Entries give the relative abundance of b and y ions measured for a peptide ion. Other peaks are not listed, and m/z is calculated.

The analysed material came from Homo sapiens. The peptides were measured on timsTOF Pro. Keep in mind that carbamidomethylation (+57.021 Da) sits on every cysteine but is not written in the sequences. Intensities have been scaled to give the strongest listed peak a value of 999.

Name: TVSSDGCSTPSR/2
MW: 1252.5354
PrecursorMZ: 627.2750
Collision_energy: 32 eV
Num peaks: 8
262.151 87 y2
460.251 431 y4
547.283 643 y5
707.314 287 y6
764.336 431 y7
879.362 562 y8
966.395 562 y9
1053.427 999 y10

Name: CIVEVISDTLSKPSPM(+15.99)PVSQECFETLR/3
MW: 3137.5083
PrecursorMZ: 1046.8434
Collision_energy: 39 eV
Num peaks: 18
274.122 248 b2
288.203 351 y2
373.190 392 b3
502.233 314 b4
601.301 999 b5
714.385 270 b6
887.442 289 b16 2+
916.444 326 b8
954.435 366 y7
961.461 540 y16 2+
1004.977 192 y17 2+
1017.492 204 b9
1130.576 70 b10
1169.556 263 y20 2+
1213.072 329 y21 2+
1269.614 218 y22 2+
1319.149 255 y23 2+
1365.647 192 y11

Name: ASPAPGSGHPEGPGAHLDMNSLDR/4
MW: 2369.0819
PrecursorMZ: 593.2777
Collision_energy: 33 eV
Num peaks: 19
327.166 599 b4
424.219 680 b5
481.241 185 b6
482.232 457 y8 2+
550.761 913 y9 2+
586.280 409 y10 2+
604.305 733 y5
663.317 595 y12 2+
691.828 999 y13 2+
735.345 438 y6
804.875 833 y15 2+
850.372 580 y7
873.405 571 y16 2+
945.432 419 y18 2+
963.456 271 y8
973.942 500 y19 2+
1022.469 109 y20 2+
1100.515 390 y9
1382.648 105 y13

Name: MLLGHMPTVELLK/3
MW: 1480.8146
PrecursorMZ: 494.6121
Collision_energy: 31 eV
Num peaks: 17
260.197 422 y2
373.281 443 y3
415.237 390 b4
502.324 481 y4
552.296 673 b5
555.278 379 b10 2+
562.810 289 y10 2+
601.392 406 y5
619.352 588 y11 2+
675.894 599 y12 2+
683.337 609 b6
702.440 369 y6
799.492 999 y7
881.437 342 b8
930.533 507 y8
980.506 379 b9
1124.613 256 y10

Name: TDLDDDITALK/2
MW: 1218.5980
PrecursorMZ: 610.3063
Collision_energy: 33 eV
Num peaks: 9
331.234 378 y3
432.282 835 y4
545.366 329 y5
560.220 218 b5
660.393 654 y6
675.247 399 b6
775.420 444 y7
890.447 999 y8
1003.531 333 y9

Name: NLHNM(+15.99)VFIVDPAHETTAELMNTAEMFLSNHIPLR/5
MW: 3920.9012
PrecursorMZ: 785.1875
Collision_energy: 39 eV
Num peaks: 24
385.256 319 y3
436.708 822 b7 2+
498.340 262 y4
548.817 680 y9 2+
614.337 985 y10 2+
626.271 666 b5
678.858 999 y11 2+
725.340 652 b6
764.901 716 y13 2+
821.922 843 y14 2+
836.474 666 y7
867.917 680 b15 2+
872.408 241 b7
887.442 808 y15 2+
949.558 482 y8
953.959 815 b17 2+
985.492 234 b8
1018.481 645 b18 2+
1044.024 708 y18 2+
1075.023 694 b19 2+
1084.561 92 b9
1096.626 64 y9
1199.588 581 b10
1209.593 794 y21 2+

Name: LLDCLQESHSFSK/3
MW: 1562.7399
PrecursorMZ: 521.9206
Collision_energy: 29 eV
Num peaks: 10
468.245 853 y4
475.222 999 y8 2+
502.233 516 b4
611.780 719 y10 2+
669.293 617 y11 2+
692.336 261 y6
725.835 623 y12 2+
821.379 802 y7
949.437 274 y8
1062.521 312 y9

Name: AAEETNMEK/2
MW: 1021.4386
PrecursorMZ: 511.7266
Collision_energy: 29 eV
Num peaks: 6
407.196 954 y3
521.239 549 y4
622.286 837 y5
751.329 900 y6
880.372 999 y7
951.409 486 y8

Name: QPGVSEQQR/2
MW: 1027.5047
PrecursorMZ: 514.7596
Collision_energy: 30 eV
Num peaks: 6
431.236 416 y3
560.279 389 y4
647.311 999 y5
746.379 185 y6
803.401 185 y7
900.453 240 y8

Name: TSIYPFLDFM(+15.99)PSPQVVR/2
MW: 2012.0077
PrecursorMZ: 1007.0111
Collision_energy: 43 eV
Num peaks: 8
302.171 887 b3
465.234 999 b4
598.367 125 y5
782.452 824 y7
937.467 387 b8
1191.583 774 y10
1231.570 575 b10
1304.667 624 y11

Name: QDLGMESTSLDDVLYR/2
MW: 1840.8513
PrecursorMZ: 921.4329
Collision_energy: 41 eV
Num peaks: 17
244.093 826 b2
357.177 999 b3
414.198 863 b4
451.266 899 y3
545.239 554 b5
550.335 808 y4
665.362 936 y5
674.281 618 b6
761.313 636 b7
780.389 681 y6
862.361 409 b8
893.473 527 y7
980.505 699 y8
1081.552 454 y9
1168.584 718 y10
1297.627 272 y11
1598.773 763 y14

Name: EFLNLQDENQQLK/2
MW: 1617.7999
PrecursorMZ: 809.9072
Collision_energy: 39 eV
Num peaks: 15
260.197 956 y2
277.118 967 b2
390.202 999 b3
504.245 967 b4
516.314 97 y4
630.357 784 y5
759.400 623 y6
860.415 859 b7
874.427 827 y7
1002.485 687 y8
1115.569 451 y9
1229.612 827 y10
1231.559 408 b10
1342.696 215 y11
1472.702 365 b12